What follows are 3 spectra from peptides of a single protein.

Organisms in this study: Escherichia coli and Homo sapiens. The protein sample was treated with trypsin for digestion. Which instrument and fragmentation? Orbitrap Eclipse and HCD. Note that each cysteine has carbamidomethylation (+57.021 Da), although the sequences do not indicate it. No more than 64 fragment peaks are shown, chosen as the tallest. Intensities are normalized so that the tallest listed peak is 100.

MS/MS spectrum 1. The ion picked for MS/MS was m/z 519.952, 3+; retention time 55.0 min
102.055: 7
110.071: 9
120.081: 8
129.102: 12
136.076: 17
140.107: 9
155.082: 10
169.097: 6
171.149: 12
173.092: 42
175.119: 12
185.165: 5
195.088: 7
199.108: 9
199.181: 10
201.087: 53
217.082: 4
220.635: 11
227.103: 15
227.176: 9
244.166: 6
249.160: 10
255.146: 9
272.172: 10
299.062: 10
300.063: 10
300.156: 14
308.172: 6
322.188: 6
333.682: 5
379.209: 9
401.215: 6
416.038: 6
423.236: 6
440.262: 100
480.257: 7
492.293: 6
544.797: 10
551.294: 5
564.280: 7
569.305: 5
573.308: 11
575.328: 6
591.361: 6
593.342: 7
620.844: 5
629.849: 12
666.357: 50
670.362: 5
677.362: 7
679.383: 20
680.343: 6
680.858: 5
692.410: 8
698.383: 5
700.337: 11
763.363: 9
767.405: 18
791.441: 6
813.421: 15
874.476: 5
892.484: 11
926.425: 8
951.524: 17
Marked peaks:
  102.055 imm. E
  110.071 imm. H
  169.097 internal-PA
  173.092 a2
  175.119 y1
  195.088 internal-GH
  199.108 internal-TP
  201.087 b2
  220.635 y4++
  227.103 internal-PE
  255.146 y2-NH3
  272.172 y2
  300.156 b3
  308.172 internal-LGH
  322.188 internal-HK[Propionyl]
  333.682 y6++
  379.209 internal-GHK[Propionyl]
  423.236 y4-NH3
  440.262 y4
  480.257 internal-GHK[Propionyl]T
  492.293 internal-LGHK[Propionyl]
  544.797 y9++
  551.294 y5-H2O
  569.305 y5
  573.308 y10++
  620.844 y11-H2O++
  629.849 y11++
  666.357 y6
  679.383 y12++
  767.405 y7
  791.441 b7
  874.476 b8-H2O
  892.484 b8
  951.524 y8
Hits:
- AEVLGHK[Propionyl]TPEPAPR	high, 90%

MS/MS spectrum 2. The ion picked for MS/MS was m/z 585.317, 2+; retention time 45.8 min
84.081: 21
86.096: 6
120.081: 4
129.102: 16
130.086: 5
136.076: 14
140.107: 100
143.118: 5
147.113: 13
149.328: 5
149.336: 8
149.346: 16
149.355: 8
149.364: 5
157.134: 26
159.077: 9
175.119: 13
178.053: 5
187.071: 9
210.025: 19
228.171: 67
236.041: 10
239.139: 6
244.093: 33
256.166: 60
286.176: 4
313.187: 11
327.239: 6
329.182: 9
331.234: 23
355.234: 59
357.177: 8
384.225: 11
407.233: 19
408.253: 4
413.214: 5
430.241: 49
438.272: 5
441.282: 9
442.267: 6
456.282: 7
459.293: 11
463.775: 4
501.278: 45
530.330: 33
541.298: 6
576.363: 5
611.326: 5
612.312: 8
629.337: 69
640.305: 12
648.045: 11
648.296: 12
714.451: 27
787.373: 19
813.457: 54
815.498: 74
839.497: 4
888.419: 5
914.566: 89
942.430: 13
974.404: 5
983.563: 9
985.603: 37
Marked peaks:
  86.096 imm. L/I
  159.077 a2
  175.119 y1
  187.071 b2
  244.093 b3
  329.182 a4
  355.234 internal-GLK[Propionyl]
  357.177 b4
  384.225 internal-K[Propionyl]QA
  407.233 y7++
  413.214 y4-NH3
  430.241 y4
  463.775 y8++
  501.278 y5
  541.298 b5
  611.326 y6-H2O
  612.312 y6-NH3
  629.337 y6
  813.457 y7
  983.563 y9
Hits:
- DAGLK[Propionyl]QAPASR	high, 90%

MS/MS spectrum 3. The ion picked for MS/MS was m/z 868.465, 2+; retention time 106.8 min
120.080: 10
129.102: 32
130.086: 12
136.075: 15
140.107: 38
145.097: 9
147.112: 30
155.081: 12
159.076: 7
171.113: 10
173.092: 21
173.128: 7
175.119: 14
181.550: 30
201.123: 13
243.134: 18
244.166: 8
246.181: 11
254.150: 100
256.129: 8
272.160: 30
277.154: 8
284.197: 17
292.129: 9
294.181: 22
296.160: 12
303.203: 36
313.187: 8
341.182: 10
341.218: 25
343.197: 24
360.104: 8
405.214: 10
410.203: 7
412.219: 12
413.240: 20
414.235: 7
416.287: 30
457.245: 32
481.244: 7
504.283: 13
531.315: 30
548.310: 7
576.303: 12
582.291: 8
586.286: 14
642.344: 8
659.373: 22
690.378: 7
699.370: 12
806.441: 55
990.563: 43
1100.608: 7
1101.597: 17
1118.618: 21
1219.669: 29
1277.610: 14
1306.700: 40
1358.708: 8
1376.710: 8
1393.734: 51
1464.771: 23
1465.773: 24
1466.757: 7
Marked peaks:
  120.080 imm. F
  129.102 y1-H2O
  130.086 y1-NH3
  145.097 a2
  147.112 y1
  155.081 b2-H2O
  159.076 internal-AS
  171.113 internal-VA
  173.092 b2
  173.128 internal-TV-CO
  201.123 internal-TV
  244.166 a3
  246.181 y2
  254.150 b3-H2O
  272.160 b3
  303.203 y3
  313.187 internal-QK[Propionyl]
  343.197 b4
  412.219 b5-H2O
  414.235 internal-TQK[Propionyl]
  416.287 y4
  531.315 y5
  642.344 y6-NH3
  659.373 y6
  806.441 y7
  990.563 y8
  1100.608 y9-H2O
  1101.597 y9-NH3
  1118.618 y9
  1219.669 y10
  1306.700 y11
  1376.710 y12-NH3
  1393.734 y12
  1464.771 y13
  1465.773 y13 isotope
Hits:
- ATVASSTQK[Propionyl]FQDLGVK	high, 90%

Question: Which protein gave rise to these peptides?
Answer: Septin-9 (SEPTIN9, Q9UHD8, Homo sapiens).

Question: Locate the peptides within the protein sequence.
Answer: ATVASSTQKFQDLGVK (54-69), AEVLGHKTPEPAPR (135-148), DAGLKQAPASR (258-268).

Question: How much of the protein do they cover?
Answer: 41 out of 586 residues (7%).